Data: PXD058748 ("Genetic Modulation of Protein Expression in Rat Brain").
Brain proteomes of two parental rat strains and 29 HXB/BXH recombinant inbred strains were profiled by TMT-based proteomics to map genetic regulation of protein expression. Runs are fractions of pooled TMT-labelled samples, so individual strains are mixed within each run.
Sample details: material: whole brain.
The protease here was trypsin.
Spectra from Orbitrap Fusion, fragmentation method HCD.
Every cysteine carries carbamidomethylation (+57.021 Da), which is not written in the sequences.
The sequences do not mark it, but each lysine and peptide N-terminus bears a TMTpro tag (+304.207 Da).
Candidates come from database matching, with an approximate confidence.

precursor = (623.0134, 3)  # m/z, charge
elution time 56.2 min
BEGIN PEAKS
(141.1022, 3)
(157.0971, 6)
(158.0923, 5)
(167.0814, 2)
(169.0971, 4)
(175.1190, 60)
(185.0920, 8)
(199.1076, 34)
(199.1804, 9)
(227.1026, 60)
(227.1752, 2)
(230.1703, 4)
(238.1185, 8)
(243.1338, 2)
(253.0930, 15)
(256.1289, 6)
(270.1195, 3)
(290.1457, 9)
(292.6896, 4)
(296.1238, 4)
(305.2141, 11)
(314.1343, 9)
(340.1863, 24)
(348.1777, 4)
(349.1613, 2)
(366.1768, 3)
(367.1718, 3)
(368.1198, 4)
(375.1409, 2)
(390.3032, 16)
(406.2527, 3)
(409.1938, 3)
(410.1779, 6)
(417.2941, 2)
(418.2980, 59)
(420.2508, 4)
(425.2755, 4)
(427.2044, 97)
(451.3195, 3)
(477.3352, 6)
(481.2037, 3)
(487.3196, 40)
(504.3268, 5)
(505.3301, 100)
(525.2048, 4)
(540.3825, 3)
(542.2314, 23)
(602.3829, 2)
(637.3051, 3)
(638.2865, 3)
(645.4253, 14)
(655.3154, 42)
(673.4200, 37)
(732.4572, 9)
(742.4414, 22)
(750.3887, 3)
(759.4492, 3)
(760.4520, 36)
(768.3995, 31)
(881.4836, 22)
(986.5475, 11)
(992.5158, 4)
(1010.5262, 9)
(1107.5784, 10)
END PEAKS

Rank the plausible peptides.
LSPASPELILDHDR
Probability: 0.99
Competing matches: -

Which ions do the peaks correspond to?
175.12 -> y1 +R, 290.15 -> y2 +D, 427.20 -> y3 +H, 542.23 -> y4 +D, 655.32 -> y5 +L, 768.40 -> y6 +I, 881.48 -> y7 +L, 1010.53 -> y8 +E, 1107.58 -> y9 +P, 418.30 -> b1 +L, 505.33 -> b2 +S, 602.38 -> b3 +P, 673.42 -> b4 +A, 760.45 -> b5 +S, 986.55 -> b7 +PE, 158.09 -> y1-17, 409.19 -> y3-18, 410.18 -> y3-17, 525.20 -> y4-17, 637.31 -> y5-18, 638.29 -> y5-17, 750.39 -> y6-18, 992.52 -> y8-18, 487.32 -> b2-18, 742.44 -> b5-18, 390.30 -> a1, 477.34 -> a2, 645.43 -> a4, 732.46 -> a5, 141.10 -> int. PA-28, 157.10 -> int. SP-28, 167.08 -> int. SP-18, 169.10 -> int. PA, 185.09 -> int. SP, 199.11 -> int. PE-28, 199.18 -> int. LI-28, 227.10 -> int. PE, 227.18 -> int. LI, 238.12 -> int. SPA-18, 243.13 -> int. EL, 253.09 -> int. DH, 256.13 -> int. SPA, 296.12 -> int. SPE-18, 314.13 -> int. SPE, 340.19 -> int. PEL, 366.18 -> int. LDH, 368.12 -> int. DHD, 481.20 -> int. LDHD, 305.21 -> cleaved tag

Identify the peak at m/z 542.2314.
The peak at m/z 542.2314 is assigned to y4, which represents the last 4 residues (DHDR), charge 1+.

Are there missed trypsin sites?
None.

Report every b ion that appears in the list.
b1, b2, b3, b4, b5 and b7.